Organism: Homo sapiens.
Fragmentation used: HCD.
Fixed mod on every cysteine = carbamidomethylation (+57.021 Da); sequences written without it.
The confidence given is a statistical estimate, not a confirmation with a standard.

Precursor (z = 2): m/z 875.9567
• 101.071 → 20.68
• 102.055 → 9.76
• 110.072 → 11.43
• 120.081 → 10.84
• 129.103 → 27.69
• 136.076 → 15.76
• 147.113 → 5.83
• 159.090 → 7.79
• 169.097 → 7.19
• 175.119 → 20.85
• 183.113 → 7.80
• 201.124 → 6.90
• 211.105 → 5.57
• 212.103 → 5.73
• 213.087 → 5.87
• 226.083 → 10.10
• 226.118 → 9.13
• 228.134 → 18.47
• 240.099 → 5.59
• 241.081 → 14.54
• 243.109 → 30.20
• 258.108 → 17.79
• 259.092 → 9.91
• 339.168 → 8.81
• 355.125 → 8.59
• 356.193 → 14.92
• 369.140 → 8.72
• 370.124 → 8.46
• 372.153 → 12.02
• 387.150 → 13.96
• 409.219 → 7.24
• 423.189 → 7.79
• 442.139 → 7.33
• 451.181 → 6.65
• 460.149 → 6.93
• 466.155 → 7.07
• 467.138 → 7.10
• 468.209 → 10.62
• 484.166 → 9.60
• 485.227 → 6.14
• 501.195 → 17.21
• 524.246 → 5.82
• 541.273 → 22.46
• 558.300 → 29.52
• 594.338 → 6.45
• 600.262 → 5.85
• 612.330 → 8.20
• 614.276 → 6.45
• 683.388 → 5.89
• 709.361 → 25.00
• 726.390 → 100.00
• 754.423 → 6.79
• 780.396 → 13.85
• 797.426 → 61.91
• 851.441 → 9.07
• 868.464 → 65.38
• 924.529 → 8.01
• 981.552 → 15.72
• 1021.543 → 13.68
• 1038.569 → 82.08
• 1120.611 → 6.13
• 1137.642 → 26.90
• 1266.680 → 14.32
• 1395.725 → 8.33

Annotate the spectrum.
558.300 [y(5)], 726.390 [y(7)], 797.426 [y(8)], 868.464 [y(9)], 981.552 [y(10)], 1038.569 [y(11)], 1137.642 [y(12)], 1266.680 [y(13)], 1395.725 [y(14)], 228.134 [b(2)], 356.193 [b(3)], 614.276 [b(5)], 541.273 [y(5)-NH3], 709.361 [y(7)-NH3], 780.396 [y(8)-NH3], 851.441 [y(9)-NH3], 1021.543 [y(11)-NH3], 1120.611 [y(12)-NH3], 211.105 [b(2)-NH3], 339.168 [b(3)-NH3], 468.209 [b(4)-NH3], 169.097 [internal AP], 240.099 [internal QE-H2O], 241.081 [internal EE-H2O], 243.109 [internal NQ], 258.108 [internal QE], 259.092 [internal EE], 369.140 [internal QEE-H2O], 372.153 [internal NQE], 387.150 [internal QEE], 501.195 [internal NQEE], 594.338 [internal PAPTAR], 101.071 [immonium Q], 102.055 [immonium E]

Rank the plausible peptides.
INQEEVGLAAPAPTARN (high, 99%)

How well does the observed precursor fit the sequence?
With a calculated m/z of 875.9578, the error comes to -1.2 ppm.